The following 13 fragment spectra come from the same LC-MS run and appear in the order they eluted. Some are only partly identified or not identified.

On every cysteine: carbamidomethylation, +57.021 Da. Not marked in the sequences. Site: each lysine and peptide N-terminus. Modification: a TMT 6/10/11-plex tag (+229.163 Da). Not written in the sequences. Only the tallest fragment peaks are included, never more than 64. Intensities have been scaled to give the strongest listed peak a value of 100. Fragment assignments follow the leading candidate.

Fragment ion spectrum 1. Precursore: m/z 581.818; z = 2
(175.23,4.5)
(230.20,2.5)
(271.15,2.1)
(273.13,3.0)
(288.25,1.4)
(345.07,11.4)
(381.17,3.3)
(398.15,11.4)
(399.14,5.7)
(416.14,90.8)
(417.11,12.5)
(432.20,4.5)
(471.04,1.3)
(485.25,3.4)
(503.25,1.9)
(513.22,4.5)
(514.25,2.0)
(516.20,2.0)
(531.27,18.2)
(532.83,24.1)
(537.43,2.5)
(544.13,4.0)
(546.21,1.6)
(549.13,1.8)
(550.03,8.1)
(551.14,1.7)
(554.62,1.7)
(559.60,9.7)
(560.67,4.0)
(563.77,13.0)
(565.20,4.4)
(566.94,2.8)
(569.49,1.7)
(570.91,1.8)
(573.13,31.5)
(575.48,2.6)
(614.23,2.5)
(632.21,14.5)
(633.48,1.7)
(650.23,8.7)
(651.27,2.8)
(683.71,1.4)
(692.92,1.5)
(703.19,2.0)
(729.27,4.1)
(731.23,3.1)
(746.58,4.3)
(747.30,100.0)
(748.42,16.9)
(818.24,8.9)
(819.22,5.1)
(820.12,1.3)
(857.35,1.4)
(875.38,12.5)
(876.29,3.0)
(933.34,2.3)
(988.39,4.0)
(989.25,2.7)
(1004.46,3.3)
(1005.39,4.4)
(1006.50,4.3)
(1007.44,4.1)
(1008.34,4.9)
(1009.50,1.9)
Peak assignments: 175.23 -> y1 | 416.14 -> y3 | 731.23 -> y6 | 818.24 -> y7 | 345.07 -> b1 | 432.20 -> b2 | 747.30 -> b5 | 875.38 -> b6 | 988.39 -> b7 | 271.15 -> y2-NH3 | 398.15 -> y3-H2O | 729.27 -> b5-H2O | 531.27 -> b3 or y4 | 632.21 -> y5 or b4 | 573.13 -> precursor-H2O++ | 417.11 -> y3 isotope | 748.42 -> b5 isotope | 819.22 -> y7 isotope | 876.29 -> b6 isotope | 989.25 -> b7 isotope
Hits:
1. DSVTN[Deamidated]QIR: confident

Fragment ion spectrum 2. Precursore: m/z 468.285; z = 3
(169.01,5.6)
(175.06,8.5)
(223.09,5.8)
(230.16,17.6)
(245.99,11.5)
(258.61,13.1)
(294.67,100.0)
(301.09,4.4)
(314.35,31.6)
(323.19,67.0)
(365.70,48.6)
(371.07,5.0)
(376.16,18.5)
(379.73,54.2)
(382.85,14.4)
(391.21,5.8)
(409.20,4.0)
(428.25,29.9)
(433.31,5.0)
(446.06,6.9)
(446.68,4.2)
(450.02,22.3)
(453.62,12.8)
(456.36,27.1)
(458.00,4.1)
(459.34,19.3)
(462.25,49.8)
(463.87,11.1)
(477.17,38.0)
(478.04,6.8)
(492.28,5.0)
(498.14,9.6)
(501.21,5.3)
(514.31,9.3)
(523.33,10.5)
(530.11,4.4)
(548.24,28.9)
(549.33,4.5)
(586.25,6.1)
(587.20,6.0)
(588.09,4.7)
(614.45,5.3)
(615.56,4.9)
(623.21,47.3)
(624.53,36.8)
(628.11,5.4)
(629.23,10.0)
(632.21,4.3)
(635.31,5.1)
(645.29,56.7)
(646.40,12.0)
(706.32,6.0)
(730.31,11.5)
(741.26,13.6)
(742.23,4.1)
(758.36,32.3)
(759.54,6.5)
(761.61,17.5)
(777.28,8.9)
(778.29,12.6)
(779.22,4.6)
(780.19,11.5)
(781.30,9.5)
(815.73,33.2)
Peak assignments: 376.16 -> y1 | 477.17 -> y2 | 548.24 -> y3 | 294.67 -> b3++ | 428.25 -> b6++ | 463.87 -> b7++ | 514.31 -> b8++ | 323.19 -> b4++ or y4++ | 379.73 -> b5++ or y5++ | 645.29 -> y4 or b4 | 741.26 -> b5-NH3 or y5-NH3 | 758.36 -> y5 or b5 | 462.25 -> precursor-H2O+++ | 478.04 -> y2 isotope | 549.33 -> y3 isotope
Hits:
1. RSN[Deamidated]GLPATK: possible

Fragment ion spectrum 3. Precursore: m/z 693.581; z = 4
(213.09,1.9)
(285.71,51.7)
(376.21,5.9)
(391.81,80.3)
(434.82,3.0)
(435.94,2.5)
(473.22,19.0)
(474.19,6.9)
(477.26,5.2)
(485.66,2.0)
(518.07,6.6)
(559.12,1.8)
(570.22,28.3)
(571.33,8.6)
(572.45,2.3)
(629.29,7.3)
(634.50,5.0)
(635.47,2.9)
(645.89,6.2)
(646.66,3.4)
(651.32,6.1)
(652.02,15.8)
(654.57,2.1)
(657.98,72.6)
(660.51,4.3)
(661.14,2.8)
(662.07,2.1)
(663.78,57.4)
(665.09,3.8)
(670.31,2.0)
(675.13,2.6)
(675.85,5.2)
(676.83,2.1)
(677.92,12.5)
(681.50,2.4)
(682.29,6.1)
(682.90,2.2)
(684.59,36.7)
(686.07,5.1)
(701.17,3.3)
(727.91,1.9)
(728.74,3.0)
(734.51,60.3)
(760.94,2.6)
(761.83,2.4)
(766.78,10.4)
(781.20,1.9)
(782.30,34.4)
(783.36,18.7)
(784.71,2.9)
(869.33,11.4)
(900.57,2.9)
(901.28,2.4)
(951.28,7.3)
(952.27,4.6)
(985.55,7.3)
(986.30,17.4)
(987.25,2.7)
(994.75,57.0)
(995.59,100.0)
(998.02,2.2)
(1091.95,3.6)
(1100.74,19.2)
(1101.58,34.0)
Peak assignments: 376.21 -> y1 | 473.22 -> y2 | 570.22 -> y3 | 285.71 -> y3++ | 782.30 -> y5 | 391.81 -> y5++ | 869.33 -> y6 | 951.28 -> b17++ | 994.75 -> b18++ | 1100.74 -> b20++ | 986.30 -> b18-NH3++ or b18-H2O++ | 474.19 -> y2 isotope | 571.33 -> y3 isotope | 783.36 -> y5 isotope
Hits:
1. TGSEHNGPMDGQSGSETSPDPPK selected as M+1: likely

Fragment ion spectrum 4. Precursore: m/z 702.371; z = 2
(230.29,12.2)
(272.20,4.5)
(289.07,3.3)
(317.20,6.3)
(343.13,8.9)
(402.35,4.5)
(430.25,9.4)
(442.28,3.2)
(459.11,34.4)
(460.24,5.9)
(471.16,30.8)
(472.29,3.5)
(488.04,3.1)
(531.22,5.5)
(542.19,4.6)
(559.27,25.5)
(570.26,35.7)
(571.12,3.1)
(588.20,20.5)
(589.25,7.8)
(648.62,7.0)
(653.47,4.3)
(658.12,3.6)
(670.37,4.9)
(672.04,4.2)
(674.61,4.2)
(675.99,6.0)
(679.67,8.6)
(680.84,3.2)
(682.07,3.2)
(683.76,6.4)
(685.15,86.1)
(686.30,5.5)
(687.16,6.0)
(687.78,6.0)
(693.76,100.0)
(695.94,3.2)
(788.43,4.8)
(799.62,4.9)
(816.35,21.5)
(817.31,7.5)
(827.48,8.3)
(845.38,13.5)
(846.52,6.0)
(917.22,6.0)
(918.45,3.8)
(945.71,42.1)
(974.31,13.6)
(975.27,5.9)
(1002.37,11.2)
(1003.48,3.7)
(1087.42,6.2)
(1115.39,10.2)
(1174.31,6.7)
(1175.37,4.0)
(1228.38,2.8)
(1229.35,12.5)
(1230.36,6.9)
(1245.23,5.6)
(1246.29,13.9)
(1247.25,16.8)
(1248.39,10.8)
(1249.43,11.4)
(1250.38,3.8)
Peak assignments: 459.11 -> y4 | 588.20 -> y5 | 845.38 -> y7 | 974.31 -> y8 | 317.20 -> b1 | 430.25 -> b2 | 559.27 -> b3 | 687.16 -> b4 | 816.35 -> b5 | 1002.37 -> b7 | 1115.39 -> b8 | 1229.35 -> b9 | 442.28 -> y4-NH3 | 670.37 -> b4-NH3 | 531.22 -> a3 | 788.43 -> a5 | 460.24 -> y4 isotope | 589.25 -> y5 isotope | 817.31 -> b5 isotope | 846.52 -> y7 isotope | 975.27 -> y8 isotope | 1003.48 -> b7 isotope | 1230.36 -> b9 isotope
Hits:
1. SIEQEEGLNR: confident

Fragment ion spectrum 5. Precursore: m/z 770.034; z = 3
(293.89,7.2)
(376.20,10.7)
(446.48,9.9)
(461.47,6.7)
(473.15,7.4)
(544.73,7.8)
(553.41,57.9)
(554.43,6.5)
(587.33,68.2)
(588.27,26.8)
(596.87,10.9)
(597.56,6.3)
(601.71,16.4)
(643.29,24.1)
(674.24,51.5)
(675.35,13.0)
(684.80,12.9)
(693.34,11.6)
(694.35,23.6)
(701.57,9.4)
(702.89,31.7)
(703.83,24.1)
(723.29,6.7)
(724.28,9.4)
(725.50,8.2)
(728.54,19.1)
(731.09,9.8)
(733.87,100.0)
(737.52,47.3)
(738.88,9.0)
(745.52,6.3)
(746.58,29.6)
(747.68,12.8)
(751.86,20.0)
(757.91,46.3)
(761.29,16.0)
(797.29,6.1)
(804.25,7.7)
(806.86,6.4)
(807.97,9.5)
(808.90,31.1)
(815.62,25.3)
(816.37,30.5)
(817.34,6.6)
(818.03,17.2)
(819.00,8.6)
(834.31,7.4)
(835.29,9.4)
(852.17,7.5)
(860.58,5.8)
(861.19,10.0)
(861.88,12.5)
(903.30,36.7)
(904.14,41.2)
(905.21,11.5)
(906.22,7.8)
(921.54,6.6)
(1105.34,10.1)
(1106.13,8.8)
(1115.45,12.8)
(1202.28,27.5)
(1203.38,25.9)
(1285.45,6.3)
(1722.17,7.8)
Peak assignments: 376.20 -> y1 | 587.33 -> y3 | 674.24 -> y4 | 834.31 -> y5 | 921.54 -> y6 | 461.47 -> y6++ | 1105.34 -> y8 | 553.41 -> y8++ | 596.87 -> y9++ | 702.89 -> y11++ | 746.58 -> y12++ | 804.25 -> y13++ | 816.37 -> b6 | 903.30 -> b7 | 1115.45 -> b9 | 1202.28 -> b10 | 601.71 -> b10++ | 737.52 -> b13++ | 861.19 -> b15++ | 473.15 -> y2-NH3 | 684.80 -> b12-H2O++ | 728.54 -> b13-H2O++ | 588.27 -> y3 isotope | 675.35 -> y4 isotope | 1203.38 -> b10 isotope
Hits:
1. SEPSADSPDSPSSCSPNK selected as M+1: confident

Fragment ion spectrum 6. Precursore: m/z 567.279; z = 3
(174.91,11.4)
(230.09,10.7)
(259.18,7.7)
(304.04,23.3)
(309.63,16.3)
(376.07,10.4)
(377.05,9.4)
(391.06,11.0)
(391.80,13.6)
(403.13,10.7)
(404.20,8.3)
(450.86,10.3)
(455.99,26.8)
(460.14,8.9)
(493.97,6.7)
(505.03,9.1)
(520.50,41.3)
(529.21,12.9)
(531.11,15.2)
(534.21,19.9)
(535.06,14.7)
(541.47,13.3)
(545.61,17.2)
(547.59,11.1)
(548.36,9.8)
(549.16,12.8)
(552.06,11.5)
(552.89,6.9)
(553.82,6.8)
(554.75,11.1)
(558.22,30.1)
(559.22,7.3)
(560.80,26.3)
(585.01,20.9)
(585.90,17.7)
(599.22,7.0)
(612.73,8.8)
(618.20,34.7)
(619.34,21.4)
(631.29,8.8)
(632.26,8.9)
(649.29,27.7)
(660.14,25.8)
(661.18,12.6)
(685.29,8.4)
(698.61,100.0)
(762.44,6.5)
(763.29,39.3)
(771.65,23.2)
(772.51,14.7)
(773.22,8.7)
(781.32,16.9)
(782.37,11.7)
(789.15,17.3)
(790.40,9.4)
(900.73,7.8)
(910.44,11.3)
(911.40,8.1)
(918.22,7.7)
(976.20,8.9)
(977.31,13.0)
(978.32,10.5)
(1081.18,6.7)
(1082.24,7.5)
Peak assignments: 174.91 -> y1 | 304.04 -> y2 | 403.13 -> y3 | 531.11 -> y4 | 660.14 -> y5 | 789.15 -> y6 | 918.22 -> y7 | 505.03 -> b3 | 618.20 -> b4 | 781.32 -> b5 | 910.44 -> b6 | 520.50 -> b7++ | 698.61 -> b10++ | 259.18 -> a1 | 763.29 -> b5-H2O or b11++ | 560.80 -> precursor-H2O+++ | 661.18 -> y5 isotope | 911.40 -> b6 isotope
Hits:
1. GM[Oxidation]ALYEEEQVER selected as M+1: confident

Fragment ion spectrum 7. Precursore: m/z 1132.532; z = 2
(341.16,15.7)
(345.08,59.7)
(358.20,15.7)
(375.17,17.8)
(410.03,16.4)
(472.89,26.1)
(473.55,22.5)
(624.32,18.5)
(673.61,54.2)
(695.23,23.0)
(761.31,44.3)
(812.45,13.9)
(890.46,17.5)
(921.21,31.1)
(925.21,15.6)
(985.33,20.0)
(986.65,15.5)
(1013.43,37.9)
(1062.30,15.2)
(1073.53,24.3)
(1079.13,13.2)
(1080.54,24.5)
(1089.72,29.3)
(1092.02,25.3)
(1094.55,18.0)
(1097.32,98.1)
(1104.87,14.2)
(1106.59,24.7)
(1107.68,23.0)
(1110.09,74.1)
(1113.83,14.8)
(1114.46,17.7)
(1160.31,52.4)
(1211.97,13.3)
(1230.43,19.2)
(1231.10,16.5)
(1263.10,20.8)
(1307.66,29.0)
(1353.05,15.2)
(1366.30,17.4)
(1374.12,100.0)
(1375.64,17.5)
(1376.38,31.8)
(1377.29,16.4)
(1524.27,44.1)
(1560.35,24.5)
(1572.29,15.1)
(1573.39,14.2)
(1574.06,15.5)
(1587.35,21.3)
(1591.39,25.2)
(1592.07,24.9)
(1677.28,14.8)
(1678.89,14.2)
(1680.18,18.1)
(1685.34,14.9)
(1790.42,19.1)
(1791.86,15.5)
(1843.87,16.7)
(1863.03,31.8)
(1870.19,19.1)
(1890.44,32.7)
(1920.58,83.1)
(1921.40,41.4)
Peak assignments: 375.17 -> y3 | 985.33 -> y9 | 1230.43 -> y12 | 1374.12 -> y14 | 1677.28 -> y17 | 1790.42 -> y18 | 345.08 -> b1 | 472.89 -> b3
Hits:
1. DGALSSESGASSSSYSGESLR selected as M+1: possible

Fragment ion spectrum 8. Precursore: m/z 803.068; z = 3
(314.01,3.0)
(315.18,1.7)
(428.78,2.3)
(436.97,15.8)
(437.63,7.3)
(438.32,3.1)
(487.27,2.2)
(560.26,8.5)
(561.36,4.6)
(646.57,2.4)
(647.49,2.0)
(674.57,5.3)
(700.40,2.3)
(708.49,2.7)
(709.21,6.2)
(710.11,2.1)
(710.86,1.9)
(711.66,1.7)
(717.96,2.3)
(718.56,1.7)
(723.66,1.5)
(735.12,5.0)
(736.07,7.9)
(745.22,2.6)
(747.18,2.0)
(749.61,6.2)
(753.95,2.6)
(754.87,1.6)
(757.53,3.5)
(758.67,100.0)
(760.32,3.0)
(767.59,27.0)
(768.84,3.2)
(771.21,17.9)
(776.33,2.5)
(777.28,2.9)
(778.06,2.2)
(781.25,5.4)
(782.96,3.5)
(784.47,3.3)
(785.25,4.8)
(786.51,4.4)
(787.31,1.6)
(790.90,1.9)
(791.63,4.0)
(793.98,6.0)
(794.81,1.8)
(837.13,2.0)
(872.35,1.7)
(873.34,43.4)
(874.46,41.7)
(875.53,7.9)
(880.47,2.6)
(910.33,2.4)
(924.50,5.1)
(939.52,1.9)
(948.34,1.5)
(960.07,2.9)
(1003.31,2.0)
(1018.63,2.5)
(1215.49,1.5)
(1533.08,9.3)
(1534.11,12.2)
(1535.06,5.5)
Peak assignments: 560.26 -> y3 | 776.33 -> y5 | 873.34 -> y6 | 436.97 -> y6++ | 735.12 -> b4 | 717.96 -> b11++ | 767.59 -> b12++ | 880.47 -> b14++ | 758.67 -> b12-H2O++
Hits:
1. ENDFPQSGQDSVPESPSK selected as M+1: probable

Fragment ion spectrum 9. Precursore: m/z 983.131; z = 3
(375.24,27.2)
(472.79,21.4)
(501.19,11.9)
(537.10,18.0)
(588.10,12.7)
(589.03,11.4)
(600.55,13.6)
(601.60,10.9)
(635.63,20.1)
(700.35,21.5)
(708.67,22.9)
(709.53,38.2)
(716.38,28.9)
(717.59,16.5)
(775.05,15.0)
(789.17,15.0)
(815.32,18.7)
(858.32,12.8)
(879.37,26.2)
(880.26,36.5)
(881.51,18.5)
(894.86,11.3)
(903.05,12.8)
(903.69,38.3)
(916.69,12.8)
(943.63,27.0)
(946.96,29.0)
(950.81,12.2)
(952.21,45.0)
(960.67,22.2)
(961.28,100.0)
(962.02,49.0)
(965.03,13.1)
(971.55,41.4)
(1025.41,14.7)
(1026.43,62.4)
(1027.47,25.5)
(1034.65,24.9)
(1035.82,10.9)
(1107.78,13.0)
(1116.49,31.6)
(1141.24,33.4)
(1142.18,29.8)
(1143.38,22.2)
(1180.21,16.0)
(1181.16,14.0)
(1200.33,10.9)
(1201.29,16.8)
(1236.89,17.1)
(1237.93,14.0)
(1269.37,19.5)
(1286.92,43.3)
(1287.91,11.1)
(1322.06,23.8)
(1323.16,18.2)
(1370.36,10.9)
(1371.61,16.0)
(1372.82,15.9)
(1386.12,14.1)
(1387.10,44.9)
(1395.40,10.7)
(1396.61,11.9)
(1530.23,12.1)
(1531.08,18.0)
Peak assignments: 375.24 -> y3 | 588.10 -> y5 | 716.38 -> y6 | 879.37 -> y7 | 1026.43 -> y8 | 1141.24 -> y9 | 1269.37 -> y10 | 501.19 -> b2 | 943.63 -> b6 | 537.10 -> b7++ | 789.17 -> b11++ | 903.69 -> b13++ | 961.28 -> b14++ | 1034.65 -> b15++ | 1116.49 -> b16++ | 1180.21 -> b17++ | 1286.92 -> b19++ | 1322.06 -> b20++ | 1387.10 -> b21++ | 952.21 -> b14-H2O++ | 1025.41 -> b15-H2O++ | 1027.47 -> y8 isotope | 1142.18 -> y9 isotope
Hits:
1. RDLSIEEQSECTQDFYQNVAER selected as M+1: confident

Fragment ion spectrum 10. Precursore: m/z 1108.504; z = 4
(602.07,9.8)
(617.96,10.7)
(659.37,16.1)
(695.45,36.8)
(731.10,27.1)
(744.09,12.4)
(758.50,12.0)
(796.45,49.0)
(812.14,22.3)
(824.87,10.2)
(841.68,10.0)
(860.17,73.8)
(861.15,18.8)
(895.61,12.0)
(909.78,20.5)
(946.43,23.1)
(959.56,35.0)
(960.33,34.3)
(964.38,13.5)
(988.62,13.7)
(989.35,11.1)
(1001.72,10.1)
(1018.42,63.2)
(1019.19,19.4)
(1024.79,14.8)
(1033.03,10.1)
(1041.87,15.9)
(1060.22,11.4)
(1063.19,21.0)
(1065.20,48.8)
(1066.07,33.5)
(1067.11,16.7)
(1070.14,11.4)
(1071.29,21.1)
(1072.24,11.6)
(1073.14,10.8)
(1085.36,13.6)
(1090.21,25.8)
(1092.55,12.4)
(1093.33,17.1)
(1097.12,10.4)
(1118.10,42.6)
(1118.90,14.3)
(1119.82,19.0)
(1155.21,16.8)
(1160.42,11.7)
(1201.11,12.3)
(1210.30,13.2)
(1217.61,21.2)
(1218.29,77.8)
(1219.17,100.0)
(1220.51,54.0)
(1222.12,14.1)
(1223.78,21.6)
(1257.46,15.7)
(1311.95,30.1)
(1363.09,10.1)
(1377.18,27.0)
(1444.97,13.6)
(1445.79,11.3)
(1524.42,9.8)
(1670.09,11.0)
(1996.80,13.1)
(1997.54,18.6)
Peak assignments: 744.09 -> y6 | 1118.10 -> y9 | 1219.17 -> y10 | 1377.18 -> y12 | 602.07 -> b9++ | 659.37 -> b10++ | 860.17 -> b15++ | 959.56 -> b17++ | 1097.12 -> b20++ | 1218.29 -> b22++ | 1444.97 -> b26++ | 1257.46 -> b23-H2O++ | 1118.90 -> y9 isotope
Hits:
1. NPHVQQAAQNAAMGAAQGAM[Oxidation]NQPQTQYSATPNYTYSNEM selected as M+2: likely
2. NPHVQQAAQN[Deamidated]AAMGAAQGAM[Oxidation]NQPQTQYSATPNYTYSNEM selected as M+1: unlikely
3. N[Deamidated]PHVQQAAQNAAMGAAQGAM[Oxidation]NQPQTQYSATPNYTYSNEM selected as M+1: unlikely

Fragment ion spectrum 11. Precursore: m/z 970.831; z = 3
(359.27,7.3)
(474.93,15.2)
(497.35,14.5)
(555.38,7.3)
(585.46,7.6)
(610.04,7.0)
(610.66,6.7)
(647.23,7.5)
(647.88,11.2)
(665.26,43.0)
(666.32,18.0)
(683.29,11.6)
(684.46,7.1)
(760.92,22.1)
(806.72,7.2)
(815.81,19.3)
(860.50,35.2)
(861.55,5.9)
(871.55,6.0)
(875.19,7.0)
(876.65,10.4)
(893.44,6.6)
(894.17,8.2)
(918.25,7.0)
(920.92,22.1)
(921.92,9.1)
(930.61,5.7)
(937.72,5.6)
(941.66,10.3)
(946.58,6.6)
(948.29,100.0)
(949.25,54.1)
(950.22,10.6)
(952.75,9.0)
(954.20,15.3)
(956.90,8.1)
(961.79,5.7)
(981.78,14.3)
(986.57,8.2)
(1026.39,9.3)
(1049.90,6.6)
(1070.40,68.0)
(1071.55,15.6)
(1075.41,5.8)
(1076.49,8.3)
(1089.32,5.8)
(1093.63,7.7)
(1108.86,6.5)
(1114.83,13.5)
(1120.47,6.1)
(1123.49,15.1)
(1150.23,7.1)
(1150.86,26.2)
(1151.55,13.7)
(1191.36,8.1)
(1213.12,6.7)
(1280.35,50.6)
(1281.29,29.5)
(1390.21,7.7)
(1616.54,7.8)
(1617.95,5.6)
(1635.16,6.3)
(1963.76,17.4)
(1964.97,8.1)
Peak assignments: 497.35 -> y5 | 665.26 -> y7 | 948.29 -> y10 | 474.93 -> y10++ | 1076.49 -> y12 | 1191.36 -> y13 | 815.81 -> y17++ | 920.92 -> y19++ | 1070.40 -> b10 | 1280.35 -> b12 | 860.50 -> b16++ | 918.25 -> b17++ | 946.58 -> b18++ | 981.78 -> b19++ | 1123.49 -> b22++ | 647.23 -> y7-H2O | 806.72 -> y17-H2O++ | 1049.90 -> b21-H2O++ | 666.32 -> y7 isotope | 949.25 -> y10 isotope | 1071.55 -> b10 isotope | 1281.29 -> b12 isotope
Hits:
1. GAGPTGAEAEPLPTQLN[Deamidated]GAPGEPAPAGPR: probable

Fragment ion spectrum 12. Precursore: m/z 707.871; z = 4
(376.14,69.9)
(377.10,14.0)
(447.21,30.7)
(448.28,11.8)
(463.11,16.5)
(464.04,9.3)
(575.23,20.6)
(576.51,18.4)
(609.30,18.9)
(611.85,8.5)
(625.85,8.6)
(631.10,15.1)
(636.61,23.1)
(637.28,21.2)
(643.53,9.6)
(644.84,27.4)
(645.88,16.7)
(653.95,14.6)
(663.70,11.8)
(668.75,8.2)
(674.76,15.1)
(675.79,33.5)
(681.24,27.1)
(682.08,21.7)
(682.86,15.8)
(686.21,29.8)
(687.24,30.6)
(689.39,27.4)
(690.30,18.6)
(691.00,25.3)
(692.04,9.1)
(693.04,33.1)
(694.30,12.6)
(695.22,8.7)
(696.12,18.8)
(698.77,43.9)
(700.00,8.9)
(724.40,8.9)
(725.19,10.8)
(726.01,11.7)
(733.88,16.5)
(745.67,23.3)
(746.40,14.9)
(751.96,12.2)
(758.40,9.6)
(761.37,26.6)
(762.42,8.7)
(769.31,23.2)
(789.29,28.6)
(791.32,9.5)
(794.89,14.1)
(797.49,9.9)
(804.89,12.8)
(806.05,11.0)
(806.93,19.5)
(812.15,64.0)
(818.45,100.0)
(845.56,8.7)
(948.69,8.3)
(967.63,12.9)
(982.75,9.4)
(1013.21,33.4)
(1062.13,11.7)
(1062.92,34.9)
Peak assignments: 376.14 -> y1 | 447.21 -> y2 | 575.23 -> y3 | 733.88 -> y12++ | 769.31 -> y13++ | 804.89 -> y14++ | 681.24 -> b12++ | 1013.21 -> b19++ | 1062.92 -> b20++ | 377.10 -> y1 isotope | 448.28 -> y2 isotope
Hits:
1. QTTAPATMSTAASGTTM[Oxidation]GLVEQAK selected as M+1: possible
2. QTTAPATM[Oxidation]STAASGTTMGLVEQAK selected as M+1: unlikely

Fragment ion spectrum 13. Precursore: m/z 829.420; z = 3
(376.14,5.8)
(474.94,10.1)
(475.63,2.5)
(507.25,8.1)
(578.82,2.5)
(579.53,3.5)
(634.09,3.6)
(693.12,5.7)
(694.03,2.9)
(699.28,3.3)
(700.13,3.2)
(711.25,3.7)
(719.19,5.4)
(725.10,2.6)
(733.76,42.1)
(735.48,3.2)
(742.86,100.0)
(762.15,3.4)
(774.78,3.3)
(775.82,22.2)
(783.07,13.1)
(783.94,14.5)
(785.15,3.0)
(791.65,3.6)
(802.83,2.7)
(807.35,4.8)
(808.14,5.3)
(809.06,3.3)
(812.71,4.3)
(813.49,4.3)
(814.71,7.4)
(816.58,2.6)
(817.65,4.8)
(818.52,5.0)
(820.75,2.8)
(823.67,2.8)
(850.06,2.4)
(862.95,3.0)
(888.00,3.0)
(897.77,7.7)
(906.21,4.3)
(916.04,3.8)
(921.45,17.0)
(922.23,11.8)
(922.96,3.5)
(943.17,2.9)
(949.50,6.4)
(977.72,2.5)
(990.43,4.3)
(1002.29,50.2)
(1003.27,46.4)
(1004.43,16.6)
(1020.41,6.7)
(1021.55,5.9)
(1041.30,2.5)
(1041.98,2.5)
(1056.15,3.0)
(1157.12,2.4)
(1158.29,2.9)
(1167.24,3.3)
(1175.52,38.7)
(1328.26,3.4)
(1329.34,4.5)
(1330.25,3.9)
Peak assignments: 376.14 -> y1 | 507.25 -> y2 | 807.35 -> y4 | 921.45 -> y5 | 1020.41 -> y6 | 742.86 -> y10++ | 916.04 -> y13++ | 1002.29 -> b6 | 733.76 -> b10++ | 783.07 -> b11++
Hits:
1. VYYTMDPTQHVNNWMK selected as M+1: probable

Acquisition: Species listed for the study: Homo sapiens and Mus musculus. The study asks how loss or mutation of the proteasome shuttle UBQLN2, linked to familial ALS/FTD, changes the proteome of mouse neural tissue. This dataset is one TMT10-plex of hippocampus from Ubqln2 knockout and wild-type littermate male mice. It was split into 12 high-pH reversed-phase fractions, each analysed by SPS-MS3. Sample details: material: hippocampus; tmt channels: Ubqln2 knockout and wild type littermates mixed; method: TMT10-plex SPS-MS3, Orbitrap Fusion; fraction: 5. The protein sample was treated with trypsin for digestion. Fragmented using CID. Fragments were measured at unit resolution, so match them within 0.5 m/z.